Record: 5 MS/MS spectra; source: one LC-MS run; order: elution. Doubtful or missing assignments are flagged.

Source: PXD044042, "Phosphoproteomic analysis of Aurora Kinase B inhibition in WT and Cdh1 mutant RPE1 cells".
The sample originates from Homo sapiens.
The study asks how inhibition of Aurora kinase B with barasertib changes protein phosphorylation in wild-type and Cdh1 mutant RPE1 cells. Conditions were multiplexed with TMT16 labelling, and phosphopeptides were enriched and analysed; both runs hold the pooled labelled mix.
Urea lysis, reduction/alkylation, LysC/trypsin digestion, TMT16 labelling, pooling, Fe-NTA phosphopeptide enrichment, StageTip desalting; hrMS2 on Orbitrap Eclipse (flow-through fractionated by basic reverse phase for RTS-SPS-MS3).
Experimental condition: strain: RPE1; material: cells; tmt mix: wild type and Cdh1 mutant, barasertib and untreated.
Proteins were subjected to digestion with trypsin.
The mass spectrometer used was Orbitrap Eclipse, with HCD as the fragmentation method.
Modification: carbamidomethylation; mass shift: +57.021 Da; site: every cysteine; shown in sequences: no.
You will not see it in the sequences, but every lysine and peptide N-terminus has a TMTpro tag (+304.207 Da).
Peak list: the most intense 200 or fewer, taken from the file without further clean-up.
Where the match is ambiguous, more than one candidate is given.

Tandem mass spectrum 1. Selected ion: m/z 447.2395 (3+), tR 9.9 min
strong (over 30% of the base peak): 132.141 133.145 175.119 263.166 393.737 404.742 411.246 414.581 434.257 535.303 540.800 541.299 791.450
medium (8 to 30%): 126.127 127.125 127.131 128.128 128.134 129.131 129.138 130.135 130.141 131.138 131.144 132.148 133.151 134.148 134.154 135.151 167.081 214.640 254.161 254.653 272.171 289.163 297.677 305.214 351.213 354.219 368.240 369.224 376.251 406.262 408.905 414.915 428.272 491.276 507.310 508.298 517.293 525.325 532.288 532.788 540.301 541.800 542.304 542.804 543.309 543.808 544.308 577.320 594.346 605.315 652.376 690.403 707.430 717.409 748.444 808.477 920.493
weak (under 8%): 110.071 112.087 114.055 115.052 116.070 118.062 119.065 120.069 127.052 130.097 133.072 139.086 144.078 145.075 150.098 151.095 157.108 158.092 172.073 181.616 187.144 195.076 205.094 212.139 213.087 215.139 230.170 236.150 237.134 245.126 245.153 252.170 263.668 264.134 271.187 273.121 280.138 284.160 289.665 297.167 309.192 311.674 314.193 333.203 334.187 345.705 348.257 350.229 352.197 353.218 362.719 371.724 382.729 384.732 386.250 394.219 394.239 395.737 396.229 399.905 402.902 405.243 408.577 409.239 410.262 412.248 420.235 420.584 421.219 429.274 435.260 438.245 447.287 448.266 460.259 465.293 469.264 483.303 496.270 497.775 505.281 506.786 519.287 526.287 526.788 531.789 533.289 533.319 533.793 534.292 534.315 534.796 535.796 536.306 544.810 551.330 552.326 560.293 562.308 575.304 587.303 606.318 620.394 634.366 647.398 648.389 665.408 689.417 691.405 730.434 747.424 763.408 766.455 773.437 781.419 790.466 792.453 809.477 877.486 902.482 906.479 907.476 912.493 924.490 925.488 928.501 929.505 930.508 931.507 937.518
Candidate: ETLS[Phospho]PPRR (prob. 99%)
Formula: C48[13C]7H96N15[15N]2O19P; Neutral mass: 1338.697 Da
Marked peaks: imm(R-17) = 112.09; tag reporter = 126.13; tag reporter = 127.13; tag reporter = 127.13; tag reporter = 128.13; tag reporter = 128.13; tag reporter = 129.13; tag reporter = 129.14; tag reporter = 130.14; tag reporter = 130.14; tag reporter = 131.14; tag reporter = 131.14; tag reporter = 132.14; tag reporter = 132.15; tag reporter = 133.15; tag reporter = 133.15; tag reporter = 134.15; tag reporter = 134.15; tag reporter = 135.15; y1-18 = 157.11; y1-17 = 158.09; y1 = 175.12; internal TL-28 = 187.14; y3(2+) = 214.64; internal TL = 215.14; internal PR = 254.16; y4-17(2+) = 254.65; y4(2+) = 263.17; y4(2+) isotope = 263.67; y5-98(2+) = 297.68; intact tag = 305.21; y2-17 = 314.19; internal PPR = 351.21; y6-98(2+) = 354.22; y7-98(2+) = 404.74; y7-98(2+) isotope = 405.24; a1 = 406.26; y3-18 = 410.26; y3-17 = 411.25; y3-17 isotope = 412.25; prec-98(3+) = 414.58; prec-98(3+) isotope = 414.92; y3 = 428.27; y3 isotope = 429.27; b1 = 434.26; b1 isotope = 435.26; a2 = 507.31; y4-17 = 508.30; b2-18 = 517.29; y4 = 525.33; b7-98(2+) = 534.32; b2 = 535.30; b2 isotope = 536.31; y5-98 = 594.35; a3 = 620.39; b3 = 648.39; y6-98 = 707.43; b4-98 = 717.41; y7-98 = 808.48; y7-98 isotope = 809.48

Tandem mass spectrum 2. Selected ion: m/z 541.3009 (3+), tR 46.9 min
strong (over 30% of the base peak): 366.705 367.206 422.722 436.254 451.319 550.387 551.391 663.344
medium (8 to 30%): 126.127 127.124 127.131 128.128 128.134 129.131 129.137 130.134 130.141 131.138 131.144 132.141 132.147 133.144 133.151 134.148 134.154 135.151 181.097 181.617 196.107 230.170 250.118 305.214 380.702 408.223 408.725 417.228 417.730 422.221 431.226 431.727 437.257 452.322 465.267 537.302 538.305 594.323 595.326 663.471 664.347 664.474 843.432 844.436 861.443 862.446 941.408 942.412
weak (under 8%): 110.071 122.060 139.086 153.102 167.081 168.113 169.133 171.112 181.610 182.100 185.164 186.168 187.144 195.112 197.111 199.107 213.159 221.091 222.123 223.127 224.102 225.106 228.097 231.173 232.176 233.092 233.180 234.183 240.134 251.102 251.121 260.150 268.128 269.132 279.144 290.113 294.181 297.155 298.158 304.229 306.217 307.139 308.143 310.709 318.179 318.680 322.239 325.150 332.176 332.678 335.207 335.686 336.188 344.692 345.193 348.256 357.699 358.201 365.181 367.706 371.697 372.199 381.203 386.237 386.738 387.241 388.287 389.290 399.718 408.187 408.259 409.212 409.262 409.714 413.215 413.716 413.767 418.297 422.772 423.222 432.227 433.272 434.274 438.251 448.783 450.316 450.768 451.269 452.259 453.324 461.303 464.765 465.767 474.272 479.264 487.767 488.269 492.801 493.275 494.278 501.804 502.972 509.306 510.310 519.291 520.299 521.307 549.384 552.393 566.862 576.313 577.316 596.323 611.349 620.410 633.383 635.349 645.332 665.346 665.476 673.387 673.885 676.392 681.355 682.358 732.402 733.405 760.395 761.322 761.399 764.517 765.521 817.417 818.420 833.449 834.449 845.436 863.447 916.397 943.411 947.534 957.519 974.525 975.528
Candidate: MTGS[Phospho]PTLVK (prob. 99%)
Formula: C56[13C]14H123N12[15N]4O22PS; Neutral mass: 1620.881 Da
Marked peaks: tag reporter = 126.13; tag reporter = 127.12; tag reporter = 127.13; tag reporter = 128.13; tag reporter = 128.13; tag reporter = 129.13; tag reporter = 129.14; tag reporter = 130.13; tag reporter = 130.14; tag reporter = 131.14; tag reporter = 131.14; tag reporter = 132.14; tag reporter = 132.15; tag reporter = 133.14; tag reporter = 133.15; tag reporter = 134.15; tag reporter = 134.15; tag reporter = 135.15; intact tag = 305.21; intact tag isotope = 306.22; a1 = 408.26; a1 isotope = 409.26; y5-17(2+) = 422.77; b1 = 436.25; b1 isotope = 437.26; y1 = 451.32; y1 isotope = 452.32; y1 2nd isotope = 453.32; a2 = 509.31; a2 isotope = 510.31; b2-18 = 519.29; b2-18 isotope = 520.30; b2-18 2nd isotope = 521.31; b2 = 537.30; b2 isotope = 538.31; y2 = 550.39; y2 isotope = 551.39; y2 2nd isotope = 552.39; b3-18 = 576.31; b3-18 isotope = 577.32; b3 = 594.32; b3 isotope = 595.33; b3 2nd isotope = 596.32; b4-98 = 663.34; y3 = 663.47; b4-98 isotope = 664.35; y3 isotope = 664.47; b4-98 2nd isotope = 665.35; y3 2nd isotope = 665.48; b5-98 = 760.40; b4 = 761.32; b5-98 isotope = 761.40; y4 = 764.52; b6-98 = 861.44; b6-18 = 941.41; b7-98 = 974.53

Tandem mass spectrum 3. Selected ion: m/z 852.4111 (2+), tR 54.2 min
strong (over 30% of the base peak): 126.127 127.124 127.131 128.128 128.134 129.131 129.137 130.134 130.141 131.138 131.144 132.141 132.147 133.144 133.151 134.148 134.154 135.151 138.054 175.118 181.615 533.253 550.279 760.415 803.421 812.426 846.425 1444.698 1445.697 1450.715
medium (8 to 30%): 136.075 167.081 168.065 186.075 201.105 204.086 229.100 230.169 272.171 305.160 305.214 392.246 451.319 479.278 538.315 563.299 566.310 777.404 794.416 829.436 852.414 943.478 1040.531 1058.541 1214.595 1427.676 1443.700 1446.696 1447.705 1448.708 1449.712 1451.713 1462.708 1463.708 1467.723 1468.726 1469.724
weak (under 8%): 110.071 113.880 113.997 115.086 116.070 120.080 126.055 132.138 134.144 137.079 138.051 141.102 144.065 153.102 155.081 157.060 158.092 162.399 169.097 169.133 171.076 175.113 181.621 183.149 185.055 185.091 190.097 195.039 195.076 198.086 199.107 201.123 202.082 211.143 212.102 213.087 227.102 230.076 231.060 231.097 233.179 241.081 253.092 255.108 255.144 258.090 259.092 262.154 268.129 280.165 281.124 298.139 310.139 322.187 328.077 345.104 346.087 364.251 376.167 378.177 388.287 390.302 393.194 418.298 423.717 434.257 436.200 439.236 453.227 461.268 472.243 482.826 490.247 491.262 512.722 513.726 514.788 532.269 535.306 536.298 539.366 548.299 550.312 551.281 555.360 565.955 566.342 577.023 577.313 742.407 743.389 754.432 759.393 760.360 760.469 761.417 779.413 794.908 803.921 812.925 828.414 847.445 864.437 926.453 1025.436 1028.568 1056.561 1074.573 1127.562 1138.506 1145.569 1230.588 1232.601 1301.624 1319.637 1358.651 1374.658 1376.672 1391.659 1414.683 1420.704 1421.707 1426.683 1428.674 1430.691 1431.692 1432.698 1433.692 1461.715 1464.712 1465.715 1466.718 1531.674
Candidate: SSSPNS[Phospho]PLPMFR (prob. 99%)
Formula: C65[13C]7H116N17[15N]2O24PS; Neutral mass: 1702.808 Da
Marked peaks: imm(F) = 120.08; tag reporter = 126.13; tag reporter = 127.12; tag reporter = 127.13; tag reporter = 128.13; tag reporter = 128.13; tag reporter = 129.13; tag reporter = 129.14; tag reporter = 130.13; tag reporter = 130.14; tag reporter = 131.14; tag reporter = 131.14; tag reporter = 132.14; tag reporter = 132.14; tag reporter = 132.15; tag reporter = 133.14; tag reporter = 133.15; tag reporter = 134.14; tag reporter = 134.15; tag reporter = 134.15; tag reporter = 135.15; y1-17 = 158.09; internal SP-18 = 167.08; y1 = 175.12; internal PL-28 = 183.15; internal SP = 185.09; internal PM-28 = 201.11; internal PL = 211.14; internal PN = 212.10; internal PM = 229.10; y2-17 = 305.16; intact tag = 305.21; y2 = 322.19; a1 = 364.25; internal PMF = 376.17; b1 = 392.25; y3-17 = 436.20; internal PLPM = 439.24; y3 = 453.23; b2-18 = 461.27; y8-98(2+) = 472.24; b2 = 479.28; y8-17(2+) = 512.72; y4-18 = 532.27; y4-17 = 533.25; a3 = 538.32; b3-18 = 548.30; y4 = 550.28; y4 isotope = 551.28; b3 = 566.31; y6-17 = 743.39; b5-18 = 759.39; y6 = 760.42; y6 isotope = 761.42; b5 = 777.40; prec-98(2+) = 803.42; prec-98(2+) isotope = 803.92; y7-98 = 829.44; b6-98 = 846.43; prec(2+) = 852.41; b7-98 = 943.48; y9-98 = 1040.53; b8-98 = 1056.56; y10-98 = 1127.56; y9 = 1138.51; y11-98 = 1214.60

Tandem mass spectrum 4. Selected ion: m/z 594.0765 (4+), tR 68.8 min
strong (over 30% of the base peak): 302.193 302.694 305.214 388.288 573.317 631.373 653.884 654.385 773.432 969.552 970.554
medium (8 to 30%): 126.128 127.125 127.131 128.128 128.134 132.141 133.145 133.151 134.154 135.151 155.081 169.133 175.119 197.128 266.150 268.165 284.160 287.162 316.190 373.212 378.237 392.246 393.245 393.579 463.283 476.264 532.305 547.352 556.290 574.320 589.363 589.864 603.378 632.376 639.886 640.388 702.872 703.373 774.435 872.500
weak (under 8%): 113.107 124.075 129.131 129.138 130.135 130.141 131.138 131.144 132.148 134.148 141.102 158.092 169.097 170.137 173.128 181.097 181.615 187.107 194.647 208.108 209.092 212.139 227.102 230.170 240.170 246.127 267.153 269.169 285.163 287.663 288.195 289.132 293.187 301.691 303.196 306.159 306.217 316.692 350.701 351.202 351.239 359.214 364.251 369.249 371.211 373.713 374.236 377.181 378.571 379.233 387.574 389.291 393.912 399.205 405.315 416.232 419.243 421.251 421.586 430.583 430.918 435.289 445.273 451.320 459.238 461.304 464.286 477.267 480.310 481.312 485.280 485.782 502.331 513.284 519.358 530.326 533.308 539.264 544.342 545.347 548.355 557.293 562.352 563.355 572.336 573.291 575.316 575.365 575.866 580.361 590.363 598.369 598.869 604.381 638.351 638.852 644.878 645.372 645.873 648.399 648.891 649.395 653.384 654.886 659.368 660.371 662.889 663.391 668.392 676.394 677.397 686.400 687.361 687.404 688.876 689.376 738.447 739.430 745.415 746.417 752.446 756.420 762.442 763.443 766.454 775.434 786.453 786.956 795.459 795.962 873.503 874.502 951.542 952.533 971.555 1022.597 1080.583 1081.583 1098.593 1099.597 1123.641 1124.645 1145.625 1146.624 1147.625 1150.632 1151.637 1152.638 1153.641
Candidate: SAS[Phospho]VNKEPVSLPGIMR (prob. 99%)
Formula: C88[13C]14H176N23[15N]4O32PS; Neutral mass: 2372.277 Da
Marked peaks: tag reporter = 126.13; tag reporter = 127.13; tag reporter = 127.13; tag reporter = 128.13; tag reporter = 128.13; tag reporter = 129.13; tag reporter = 129.14; tag reporter = 130.14; tag reporter = 130.14; tag reporter = 131.14; tag reporter = 131.14; tag reporter = 132.14; tag reporter = 132.15; tag reporter = 133.15; tag reporter = 133.15; tag reporter = 134.15; tag reporter = 134.15; tag reporter = 135.15; internal PG = 155.08; y1-17 = 158.09; internal VS-18 = 169.10; internal PV-28 = 169.13; internal PV-28 isotope = 170.14; y1 = 175.12; internal VS = 187.11; internal PV = 197.13; internal EP-18 = 209.09; internal EP = 227.10; internal PVS-18 = 266.15; internal PVS-18 isotope = 267.15; internal LPG = 268.17; internal LPG isotope = 269.17; internal PVS = 284.16; internal PVS isotope = 285.16; y5(2+) = 287.16; y5(2+) isotope = 287.66; y2-17 = 289.13; intact tag = 305.21; y2 = 306.16; intact tag isotope = 306.22; a1 = 364.25; b1 = 392.25; internal PGIM = 399.21; y3 = 419.24; a2 = 435.29; b2-18 = 445.27; y4-17 = 459.24; b2 = 463.28; b2 isotope = 464.29; y4 = 476.26; y4 isotope = 477.27; y9(2+) = 485.28; y9(2+) isotope = 485.78; internal NK-28 = 519.36; b3-98 = 532.31; b3-98 isotope = 533.31; internal KE-18 = 544.34; internal NK = 547.35; internal NK isotope = 548.36; y5-17 = 556.29; y5-17 isotope = 557.29; internal KE = 562.35; internal KE isotope = 563.36; y5 = 573.32; y5 isotope = 574.32; b6-98(2+) = 589.36; b6-98(2+) isotope = 589.86; b6-98(2+) 2nd isotope = 590.36; b4-98 = 631.37; b4-98 isotope = 632.38; b6(2+) = 638.35; b6(2+) isotope = 638.85; b7-98(2+) = 653.88; b7-98(2+) isotope = 654.39; b7-98(2+) 2nd isotope = 654.89; internal NKE = 676.39; internal NKE isotope = 677.40; y6 = 686.40; y6 isotope = 687.40; b7(2+) = 702.87; b7(2+) isotope = 703.37; b5-98 = 745.42; b5-98 isotope = 746.42; y7 = 773.43; y7 isotope = 774.44; y7 2nd isotope = 775.43; b10-98(2+) = 795.46; b10-98(2+) isotope = 795.96; y8 = 872.50; y8 isotope = 873.50; y8 2nd isotope = 874.50; y9-18 = 951.54; y9-17 = 952.53; y9 = 969.55; y9 isotope = 970.55; y9 2nd isotope = 971.56; y10-18 = 1080.58; y10-18 isotope = 1081.58; y10 = 1098.59

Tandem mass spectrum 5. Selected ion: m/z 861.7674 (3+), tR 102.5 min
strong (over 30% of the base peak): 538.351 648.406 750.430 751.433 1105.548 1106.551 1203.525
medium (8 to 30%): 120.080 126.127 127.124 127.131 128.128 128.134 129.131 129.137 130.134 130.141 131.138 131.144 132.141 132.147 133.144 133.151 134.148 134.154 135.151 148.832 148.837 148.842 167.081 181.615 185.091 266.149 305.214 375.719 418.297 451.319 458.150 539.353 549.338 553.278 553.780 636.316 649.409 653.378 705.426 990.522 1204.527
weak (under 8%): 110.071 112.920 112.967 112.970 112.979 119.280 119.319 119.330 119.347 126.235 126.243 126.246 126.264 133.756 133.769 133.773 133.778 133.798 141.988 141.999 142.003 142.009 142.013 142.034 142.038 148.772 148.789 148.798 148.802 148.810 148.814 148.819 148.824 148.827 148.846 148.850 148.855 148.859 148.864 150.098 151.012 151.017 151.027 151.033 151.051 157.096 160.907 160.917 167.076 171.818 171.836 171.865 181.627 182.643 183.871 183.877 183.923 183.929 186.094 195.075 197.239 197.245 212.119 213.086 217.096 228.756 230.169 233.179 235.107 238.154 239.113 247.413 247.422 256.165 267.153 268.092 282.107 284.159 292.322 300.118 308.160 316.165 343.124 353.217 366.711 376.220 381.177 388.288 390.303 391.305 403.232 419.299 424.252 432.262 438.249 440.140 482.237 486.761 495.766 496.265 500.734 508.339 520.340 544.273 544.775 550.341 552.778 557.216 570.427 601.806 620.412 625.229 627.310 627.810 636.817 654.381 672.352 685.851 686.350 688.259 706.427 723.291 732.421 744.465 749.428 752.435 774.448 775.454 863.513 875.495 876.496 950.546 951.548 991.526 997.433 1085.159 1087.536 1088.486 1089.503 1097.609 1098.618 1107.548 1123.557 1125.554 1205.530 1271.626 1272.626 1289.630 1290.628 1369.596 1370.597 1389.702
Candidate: IMVGS[Phospho]TDDPSVFSLPDSK (prob. 80%) or IMVGST[Phospho]DDPSVFSLPDSK (prob. 20%)
Same sequence; the site is what is uncertain.
Neutral mass: 2582.280 Da
Marked peaks for the leading candidate: imm(F) = 120.08; tag reporter = 126.13; tag reporter = 127.12; tag reporter = 127.13; tag reporter = 128.13; tag reporter = 128.13; tag reporter = 129.13; tag reporter = 129.14; tag reporter = 130.13; tag reporter = 130.14; tag reporter = 131.14; tag reporter = 131.14; tag reporter = 132.14; tag reporter = 132.15; tag reporter = 133.14; tag reporter = 133.15; tag reporter = 134.15; tag reporter = 134.15; tag reporter = 135.15; internal VG = 157.10; internal PS-18 = 167.08; internal PS = 185.09; internal PS isotope = 186.09; internal DP = 213.09; internal FS-18 = 217.10; internal FS = 235.11; internal PSV-18 = 266.15; internal PSV-18 isotope = 267.15; internal DPS-18 = 282.11; internal PSV = 284.16; internal DPS = 300.12; intact tag = 305.21; y4-18(2+) = 366.71; y4(2+) = 375.72; y4(2+) isotope = 376.22; a1 = 390.30; a1 isotope = 391.31; b1 = 418.30; b1 isotope = 419.30; y5(2+) = 432.26; y1 = 451.32; y2-18 = 520.34; y2 = 538.35; y2 isotope = 539.35; b2 = 549.34; b2 isotope = 550.34; a3 = 620.41; b3 = 648.41; b3 isotope = 649.41; y3 = 653.38; y3 isotope = 654.38; b4 = 705.43; b4 isotope = 706.43; y4-18 = 732.42; y4 = 750.43; y4 isotope = 751.43; y4 2nd isotope = 752.44; b5-98 = 774.45; b5-98 isotope = 775.45; y5 = 863.51; b6-98 = 875.50; y6 = 950.55; y6 isotope = 951.55; b7-98 = 990.52; b7-98 isotope = 991.53; y7 = 1097.61; y7 isotope = 1098.62; b8-98 = 1105.55; b8-98 isotope = 1106.55; b8-98 2nd isotope = 1107.55; b8 = 1203.53; b8 isotope = 1204.53; b8 2nd isotope = 1205.53; b10-98 = 1289.63; b10-18 = 1369.60; b10-18 isotope = 1370.60